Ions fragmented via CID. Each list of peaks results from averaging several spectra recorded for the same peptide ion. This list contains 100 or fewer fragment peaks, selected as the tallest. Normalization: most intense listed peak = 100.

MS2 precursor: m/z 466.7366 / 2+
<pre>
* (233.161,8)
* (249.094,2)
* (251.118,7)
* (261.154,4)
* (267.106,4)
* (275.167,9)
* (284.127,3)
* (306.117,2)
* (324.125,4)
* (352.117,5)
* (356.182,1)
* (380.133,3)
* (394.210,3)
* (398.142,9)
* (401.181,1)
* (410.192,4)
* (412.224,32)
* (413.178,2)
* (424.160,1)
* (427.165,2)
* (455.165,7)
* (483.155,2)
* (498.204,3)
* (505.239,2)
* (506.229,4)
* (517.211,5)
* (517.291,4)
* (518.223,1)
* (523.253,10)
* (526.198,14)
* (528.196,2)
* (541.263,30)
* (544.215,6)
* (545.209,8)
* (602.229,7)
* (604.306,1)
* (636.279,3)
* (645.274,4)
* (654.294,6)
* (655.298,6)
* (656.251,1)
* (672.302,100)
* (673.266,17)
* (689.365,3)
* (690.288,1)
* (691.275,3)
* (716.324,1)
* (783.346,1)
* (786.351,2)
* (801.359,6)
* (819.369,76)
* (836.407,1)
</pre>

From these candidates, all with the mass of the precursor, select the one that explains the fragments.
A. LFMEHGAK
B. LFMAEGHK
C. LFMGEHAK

A, i.e. LFMEHGAK.

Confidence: 99%
Interpreted peaks: {"a2": 233.161, "int(EH-H2O)": 249.094, "b2": 261.154, "int(EH)": 267.106, "y3": 275.167, "int(EHG-H2O)": 306.117, "int(EHG)": 324.125, "int(MEH-H2O)": 380.133, "y4-H2O": 394.210, "int(MEH)": 398.142, "y7-H2O++": 401.181, "y7++": 410.192, "y4": 412.224, "int(MEHG)": 455.165, "y5-H2O": 523.253, "y5": 541.263, "int(FMEH)": 545.209, "y6-H2O": 654.294, "y6": 672.302, "b7": 786.351, "y7-H2O": 801.359, "y7": 819.369}